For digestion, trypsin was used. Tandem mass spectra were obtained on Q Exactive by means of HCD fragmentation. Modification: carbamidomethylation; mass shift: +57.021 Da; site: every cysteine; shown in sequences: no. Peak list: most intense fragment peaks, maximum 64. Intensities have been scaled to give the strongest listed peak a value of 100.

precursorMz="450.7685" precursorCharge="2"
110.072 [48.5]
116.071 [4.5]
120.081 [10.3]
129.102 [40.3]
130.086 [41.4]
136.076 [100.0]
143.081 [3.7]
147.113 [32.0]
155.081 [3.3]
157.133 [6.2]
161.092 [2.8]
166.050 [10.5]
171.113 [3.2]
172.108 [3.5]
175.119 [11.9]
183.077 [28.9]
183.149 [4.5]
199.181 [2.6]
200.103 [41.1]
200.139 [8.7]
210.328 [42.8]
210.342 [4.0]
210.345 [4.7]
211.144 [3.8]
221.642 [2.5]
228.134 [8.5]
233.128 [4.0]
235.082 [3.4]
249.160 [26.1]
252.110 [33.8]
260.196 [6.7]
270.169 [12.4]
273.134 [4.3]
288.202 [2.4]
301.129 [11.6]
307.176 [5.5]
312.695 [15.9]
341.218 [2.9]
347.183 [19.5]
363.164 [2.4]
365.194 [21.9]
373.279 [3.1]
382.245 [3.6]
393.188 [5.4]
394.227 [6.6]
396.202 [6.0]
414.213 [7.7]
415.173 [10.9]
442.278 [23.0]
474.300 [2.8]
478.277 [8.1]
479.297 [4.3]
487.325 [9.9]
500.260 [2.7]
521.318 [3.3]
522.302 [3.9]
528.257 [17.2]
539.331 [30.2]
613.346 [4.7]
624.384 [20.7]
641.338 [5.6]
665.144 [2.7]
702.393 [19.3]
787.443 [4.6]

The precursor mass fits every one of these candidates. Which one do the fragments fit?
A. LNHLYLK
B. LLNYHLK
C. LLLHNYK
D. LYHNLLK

Pick D, LYHNLLK.

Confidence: 99%
Fragment matches: 110.072 Imm-H | 129.102 y1-H2O | 130.086 y1-NH3 | 136.076 Imm-Y | 147.113 y1 | 200.139 int NL-CO | 228.134 int NL | 249.160 a2 | 252.110 int HN | 260.196 y2 | 273.134 int YH-CO | 301.129 int YH | 312.695 y5++ | 341.218 int NLL | 365.194 int HNL | 373.279 y3 | 394.227 y6++ | 396.202 b3-H2O | 414.213 b3 | 415.173 int YHN | 478.277 int HNLL | 487.325 y4 | 500.260 a4 | 528.257 b4 | 613.346 a5 | 624.384 y5 | 641.338 b5 | 787.443 y6